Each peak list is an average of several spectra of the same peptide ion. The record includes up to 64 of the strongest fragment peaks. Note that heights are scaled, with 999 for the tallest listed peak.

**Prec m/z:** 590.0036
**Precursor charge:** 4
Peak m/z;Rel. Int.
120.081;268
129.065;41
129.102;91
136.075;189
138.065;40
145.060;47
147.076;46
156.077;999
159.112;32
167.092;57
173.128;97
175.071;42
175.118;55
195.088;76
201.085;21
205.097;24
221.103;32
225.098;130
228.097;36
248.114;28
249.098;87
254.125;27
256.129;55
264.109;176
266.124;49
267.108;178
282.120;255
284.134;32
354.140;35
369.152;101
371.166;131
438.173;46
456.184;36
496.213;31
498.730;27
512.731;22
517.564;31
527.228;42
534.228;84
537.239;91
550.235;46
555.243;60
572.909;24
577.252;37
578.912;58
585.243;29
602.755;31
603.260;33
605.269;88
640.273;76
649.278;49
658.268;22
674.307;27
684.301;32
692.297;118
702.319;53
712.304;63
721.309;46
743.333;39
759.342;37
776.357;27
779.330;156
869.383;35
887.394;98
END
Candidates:
#1 SGHSSVFGQHESGSGHSSAYSQH [firm]
PTMs: none | Formula: C97H137N33O37 | Monoisotopic mass: 2355.9853 Da | Intensity explained: 82% | Source protein: Hornerin (HRNR, Q86YZ3) | Taxon: Homo sapiens | Residues the ladder does not order: S1-G2, S12-G13, S14-G15
Peak identities: 156.077 (y1), 284.134 (y2), 371.166 (y3), 534.228 (y4), 605.269 (y5), 692.297 (y6), 779.330 (y7), 602.755 (y12++), 145.060 (b2), 282.120 (b3), 369.152 (b4), 456.184 (b5), 555.243 (b6), 702.319 (b7), 759.342 (b8), 887.394 (b9), 512.731 (b10++), 577.252 (b11++), 649.278 (b13++), 721.309 (b15++), 138.065 (y1-H2O), 266.124 (y2-H2O), 267.108 (y2-NH3), 550.235 (y11-H2O++), 658.268 (y13-H2O++), 264.109 (b3-H2O), 438.173 (b5-H2O), 537.239 (b6-H2O), 684.301 (b7-H2O), 869.383 (b9-H2O), 640.273 (b13-H2O++), 712.304 (b15-H2O++), 254.125 (a3), 147.076 (internal SS-CO), 167.092 (internal GH-CO), 175.071 (internal SS), 195.088 (internal GH), 205.097 (internal FG), 225.098 (internal HS), 354.140 (internal HES), 120.081 (imm. F), 136.075 (imm. Y), 603.260 (y12++ isotope)

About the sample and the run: In terms of species, the sample is from Homo sapiens. Note that fragmentation was by HCD.